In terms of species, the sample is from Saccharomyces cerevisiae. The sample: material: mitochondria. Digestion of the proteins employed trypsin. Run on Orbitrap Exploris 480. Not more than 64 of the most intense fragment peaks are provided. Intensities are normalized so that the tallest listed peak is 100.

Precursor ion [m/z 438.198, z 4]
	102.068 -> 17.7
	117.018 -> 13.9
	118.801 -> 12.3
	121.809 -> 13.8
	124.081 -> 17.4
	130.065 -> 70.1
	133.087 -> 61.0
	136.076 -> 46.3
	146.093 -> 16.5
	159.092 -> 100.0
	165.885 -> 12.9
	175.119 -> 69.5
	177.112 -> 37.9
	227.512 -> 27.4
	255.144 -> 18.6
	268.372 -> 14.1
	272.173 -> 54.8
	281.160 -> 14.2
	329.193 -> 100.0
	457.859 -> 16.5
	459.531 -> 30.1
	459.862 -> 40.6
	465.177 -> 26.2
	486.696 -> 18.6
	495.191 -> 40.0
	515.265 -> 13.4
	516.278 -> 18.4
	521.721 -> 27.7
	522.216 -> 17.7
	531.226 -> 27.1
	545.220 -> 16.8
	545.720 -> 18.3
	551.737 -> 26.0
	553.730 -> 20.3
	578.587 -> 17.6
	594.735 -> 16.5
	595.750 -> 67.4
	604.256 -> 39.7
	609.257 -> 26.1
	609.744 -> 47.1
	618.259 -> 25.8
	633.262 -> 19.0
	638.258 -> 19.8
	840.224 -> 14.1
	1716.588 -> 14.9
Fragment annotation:
175.119: y1
272.173: y2
329.193: y3
515.265: y4
495.191: y8++
551.737: y9++
633.262: y10++
255.144: y2-NH3
281.160: b3-H2O
136.076: immonium Y
159.092: immonium W
ID: QAVWYISYGEWGPR and a calcium ion in place of two protons (+37.947 Da), position not fixed by the fragments
Probability: 90%
Not ruled out: n/a
Source protein: Cytochrome c oxidase subunit 5A, mitochondrial (COX5A, P00424)
Protein positions: 70-83
Taxon: Saccharomyces cerevisiae
Neutral mass: 1748.763 Da